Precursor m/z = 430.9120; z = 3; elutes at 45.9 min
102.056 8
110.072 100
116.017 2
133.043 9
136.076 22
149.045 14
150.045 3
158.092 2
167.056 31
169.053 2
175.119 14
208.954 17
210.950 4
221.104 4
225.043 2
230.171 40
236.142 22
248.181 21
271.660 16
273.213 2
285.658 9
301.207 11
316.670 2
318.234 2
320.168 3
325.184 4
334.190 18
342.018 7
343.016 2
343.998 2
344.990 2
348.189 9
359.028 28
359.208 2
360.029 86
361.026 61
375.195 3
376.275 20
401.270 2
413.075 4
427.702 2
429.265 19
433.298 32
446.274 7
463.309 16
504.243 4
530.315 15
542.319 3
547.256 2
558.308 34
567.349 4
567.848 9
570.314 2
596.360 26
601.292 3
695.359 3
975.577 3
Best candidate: (+229.16)-AQEHYGK(+229.16)
ID confidence: very strong, 99%
Alternatives: none
Mods: a TMT 6/10/11-plex tag on the N-terminus and a TMT 6/10/11-plex tag on K7
Precursor mass error: +0.6 ppm
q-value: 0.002
From protein: Serotransferrin (TF, A0ABI7XZV6)
Location: 294-300
Organism: Felis catus
Observed mass: 1289.714 Da
Cleavage: one end was not made by the enzyme
Ions assigned: 376.275: y1 | 433.298: y2 | 596.360: y3 | 301.207: b1 | 429.265: b2 | 558.308: b3 | 695.359: b4 | 348.189: b4 2+ | 273.213: a1 | 401.270: a2 | 530.315: a3 | 102.056: imm(E) | 110.072: imm(H) | 136.076: imm(Y) | 230.171: intact tag

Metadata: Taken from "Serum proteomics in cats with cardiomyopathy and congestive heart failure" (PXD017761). Sampled organism(s): Felis catus. Recorded for this sample: material: serum. Protease for the digest: trypsin. Spectra were acquired on Q Exactive.